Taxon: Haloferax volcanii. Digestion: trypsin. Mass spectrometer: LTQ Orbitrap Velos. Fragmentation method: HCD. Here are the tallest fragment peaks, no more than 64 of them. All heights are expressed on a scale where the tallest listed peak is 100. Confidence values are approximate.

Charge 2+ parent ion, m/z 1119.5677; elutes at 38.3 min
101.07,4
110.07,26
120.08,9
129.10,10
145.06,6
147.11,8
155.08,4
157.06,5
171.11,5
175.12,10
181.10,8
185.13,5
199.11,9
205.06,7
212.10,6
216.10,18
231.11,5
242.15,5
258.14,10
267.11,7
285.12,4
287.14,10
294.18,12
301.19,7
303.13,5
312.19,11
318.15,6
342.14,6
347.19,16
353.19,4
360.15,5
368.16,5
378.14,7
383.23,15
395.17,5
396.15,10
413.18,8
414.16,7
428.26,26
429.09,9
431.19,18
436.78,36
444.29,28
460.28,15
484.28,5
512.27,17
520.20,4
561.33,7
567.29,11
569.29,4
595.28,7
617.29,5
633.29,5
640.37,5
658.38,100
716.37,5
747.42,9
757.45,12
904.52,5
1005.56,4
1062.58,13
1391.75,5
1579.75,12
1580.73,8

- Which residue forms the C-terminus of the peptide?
  Lysine, i.e. K.

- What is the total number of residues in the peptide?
  22 amino acid residues.

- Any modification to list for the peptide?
  Yes; oxidation on M8.

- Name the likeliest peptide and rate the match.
  GSSQAIGM[Oxidation]VTDIGTFVPTLAEK
Chance of being right: 0.99

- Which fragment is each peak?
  {"101.07": "immonium Q", "120.08": "immonium F", "129.10": "y1-H2O", "145.06": "b2", "147.11": "y1", "242.15": "internal AIG", "258.14": "y2-H2O", "285.12": "internal SSQ-H2O", "287.14": "internal SQA", "294.18": "internal PTL-H2O", "303.13": "internal SSQ", "312.19": "internal PTL", "318.15": "internal IGM[Oxidation]", "342.14": "b4-H2O", "347.19": "y3", "360.15": "b4", "383.23": "internal PTLA", "413.18": "b5-H2O", "414.16": "b5-NH3", "431.19": "b5", "460.28": "y4", "512.27": "internal PTLAE", "561.33": "y5", "640.37": "y6-H2O", "658.38": "y6", "757.45": "y7", "904.52": "y8", "1005.56": "y9", "1062.58": "y10", "1391.75": "y13"}

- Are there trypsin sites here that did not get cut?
  The peptide contains none.